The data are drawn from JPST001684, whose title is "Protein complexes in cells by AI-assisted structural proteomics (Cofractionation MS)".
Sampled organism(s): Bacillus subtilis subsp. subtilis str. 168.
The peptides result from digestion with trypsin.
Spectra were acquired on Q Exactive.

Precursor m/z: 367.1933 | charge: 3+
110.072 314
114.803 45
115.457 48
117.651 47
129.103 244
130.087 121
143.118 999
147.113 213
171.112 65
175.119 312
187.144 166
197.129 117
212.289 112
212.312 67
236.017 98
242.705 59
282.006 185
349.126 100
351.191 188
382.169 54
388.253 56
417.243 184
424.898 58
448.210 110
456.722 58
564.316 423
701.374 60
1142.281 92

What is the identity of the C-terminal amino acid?
Arginine (R).

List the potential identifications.
GINNHFIER (prob. 99%)

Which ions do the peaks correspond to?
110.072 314 imm H
114.803 45 n/a
115.457 48 n/a
117.651 47 n/a
129.103 244 n/a
130.087 121 n/a
143.118 999 a2
147.113 213 n/a
171.112 65 b2
175.119 312 y1
187.144 166 n/a
197.129 117 n/a
212.289 112 n/a
212.312 67 n/a
236.017 98 n/a
242.705 59 n/a
282.006 185 n/a
349.126 100 n/a
351.191 188 y5++
382.169 54 b4-NH3
388.253 56 n/a
417.243 184 y3
424.898 58 n/a
448.210 110 n/a
456.722 58 y7-NH3++
564.316 423 y4
701.374 60 y5
1142.281 92 n/a

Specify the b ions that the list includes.
b2.

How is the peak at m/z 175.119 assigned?
mz=175.119; ion=y1; description=the last residue (R), charge 1+